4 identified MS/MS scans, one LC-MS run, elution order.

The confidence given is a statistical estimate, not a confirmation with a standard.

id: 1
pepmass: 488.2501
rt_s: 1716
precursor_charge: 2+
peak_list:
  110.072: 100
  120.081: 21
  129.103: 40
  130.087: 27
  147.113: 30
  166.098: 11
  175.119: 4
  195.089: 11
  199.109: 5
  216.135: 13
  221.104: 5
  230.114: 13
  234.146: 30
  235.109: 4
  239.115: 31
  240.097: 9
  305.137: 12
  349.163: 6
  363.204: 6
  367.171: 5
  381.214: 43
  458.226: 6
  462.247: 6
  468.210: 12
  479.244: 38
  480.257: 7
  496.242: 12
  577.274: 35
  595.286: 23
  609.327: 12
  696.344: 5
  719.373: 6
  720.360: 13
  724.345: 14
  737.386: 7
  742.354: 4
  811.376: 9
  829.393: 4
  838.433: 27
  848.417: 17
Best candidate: HTQLDFSK (confidence 99%)
Precursor mass error: +3.6 ppm; Bonds covered: 7 of 7; Species: Homo sapiens
Explained peaks: 110.072 is immonium H, 120.081 is immonium F, 129.103 is y1-18, 130.087 is y1-17, 147.113 is y1, 216.135 is y2-18, 221.104 is b2-18, 230.114 is int(TQ), 234.146 is y2, 235.109 is int(FS), 239.115 is b2, 349.163 is b3-18, 363.204 is y3-18, 367.171 is b3, 381.214 is y3, 458.226 is int(TQLD), 462.247 is b4-18, 479.244 is parent-18^2, 480.257 is b4, 496.242 is y4, 577.274 is b5-18, 595.286 is b5, 609.327 is y5, 719.373 is y6-18, 720.360 is y6-17, 724.345 is b6-18, 737.386 is y6, 742.354 is b6, 811.376 is b7-18, 829.393 is b7, 838.433 is y7

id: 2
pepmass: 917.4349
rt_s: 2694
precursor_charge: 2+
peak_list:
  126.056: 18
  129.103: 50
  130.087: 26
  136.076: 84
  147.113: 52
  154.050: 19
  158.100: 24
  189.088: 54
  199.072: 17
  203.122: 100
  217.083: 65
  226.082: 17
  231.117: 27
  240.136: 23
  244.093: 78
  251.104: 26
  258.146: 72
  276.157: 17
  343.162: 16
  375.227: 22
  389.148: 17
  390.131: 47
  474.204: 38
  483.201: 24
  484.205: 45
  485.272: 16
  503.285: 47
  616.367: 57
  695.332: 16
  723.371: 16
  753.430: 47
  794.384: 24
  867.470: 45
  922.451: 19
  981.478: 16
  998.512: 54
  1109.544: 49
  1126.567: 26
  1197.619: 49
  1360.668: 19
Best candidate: MVQDYAQMNHIQVEK (confidence 99%)
Precursor mass error: +0.2 ppm; Bonds covered: 12 of 14; Species: Homo sapiens
Explained peaks: 129.103 is y1-18, 130.087 is y1-17, 136.076 is immonium Y, 147.113 is y1, 203.122 is a2, 231.117 is b2, 244.093 is int(QD), 258.146 is y2-18, 276.157 is y2, 343.162 is int(VQD), 375.227 is y3, 474.204 is b4, 485.272 is y4-18, 503.285 is y4, 616.367 is y5, 753.430 is y6, 867.470 is y7, 981.478 is y8-17, 998.512 is y8, 1109.544 is y9-17, 1126.567 is y9, 1197.619 is y10, 1360.668 is y11

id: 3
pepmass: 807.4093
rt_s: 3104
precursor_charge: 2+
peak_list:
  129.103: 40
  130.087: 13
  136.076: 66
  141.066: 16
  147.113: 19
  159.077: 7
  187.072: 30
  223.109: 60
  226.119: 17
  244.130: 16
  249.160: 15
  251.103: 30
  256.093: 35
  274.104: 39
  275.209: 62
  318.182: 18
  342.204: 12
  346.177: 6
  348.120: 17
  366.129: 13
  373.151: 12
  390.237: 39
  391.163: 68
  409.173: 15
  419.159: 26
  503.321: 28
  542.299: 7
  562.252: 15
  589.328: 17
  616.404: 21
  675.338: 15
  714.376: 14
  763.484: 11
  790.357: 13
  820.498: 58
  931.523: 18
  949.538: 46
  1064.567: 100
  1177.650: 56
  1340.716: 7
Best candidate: ADSYLDEGFLLDKK (confidence 99%)
Precursor mass error: +3.5 ppm; Bonds covered: 11 of 13; Species: Homo sapiens
Explained peaks: 129.103 is y1-18, 130.087 is y1-17, 136.076 is immonium Y, 147.113 is y1, 159.077 is a2, 187.072 is b2, 223.109 is int(SY-28), 244.130 is int(DK), 251.103 is int(SY), 256.093 is b3-18, 274.104 is b3, 275.209 is y2, 318.182 is int(GFL), 342.204 is int(LLD), 348.120 is int(DSY-18), 366.129 is int(DSY), 390.237 is y3, 419.159 is b4-18, 503.321 is y4, 589.328 is y10^2, 616.404 is y5, 714.376 is y12^2, 820.498 is y7, 931.523 is y8-18, 949.538 is y8, 1064.567 is y9, 1177.650 is y10, 1340.716 is y11

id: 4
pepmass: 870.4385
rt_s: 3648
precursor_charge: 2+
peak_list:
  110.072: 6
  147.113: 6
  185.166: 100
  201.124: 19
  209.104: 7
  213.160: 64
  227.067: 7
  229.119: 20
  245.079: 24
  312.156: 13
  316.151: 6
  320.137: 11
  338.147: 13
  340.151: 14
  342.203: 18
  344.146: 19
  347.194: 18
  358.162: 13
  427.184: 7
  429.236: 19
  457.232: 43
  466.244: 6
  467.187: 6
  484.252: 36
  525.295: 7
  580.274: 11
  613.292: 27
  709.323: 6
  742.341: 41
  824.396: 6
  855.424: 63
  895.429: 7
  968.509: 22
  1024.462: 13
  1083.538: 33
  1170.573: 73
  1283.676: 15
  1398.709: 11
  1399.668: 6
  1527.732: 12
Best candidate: LVEDISDILEEHAEK (confidence 99%)
Precursor mass error: -0.0 ppm; Bonds covered: 12 of 14; Species: Homo sapiens
Explained peaks: 110.072 is immonium H, 147.113 is y1, 185.166 is a2, 201.124 is int(IS), 209.104 is int(HA), 213.160 is b2, 227.067 is int(ED-18), 229.119 is int(VE), 245.079 is int(ED), 316.151 is int(DIS), 320.137 is int(EHA-18), 338.147 is int(EHA), 340.151 is int(EDI-18), 342.203 is b3, 344.146 is int(VED), 347.194 is y3, 358.162 is int(EDI), 429.236 is a4, 457.232 is b4, 466.244 is y4-18, 467.187 is int(EEHA), 484.252 is y4, 613.292 is y5, 742.341 is y6, 855.424 is y7, 968.509 is y8, 1083.538 is y9, 1170.573 is y10, 1527.732 is y13

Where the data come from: Source organism: Homo sapiens. Fragmentation technique: HCD.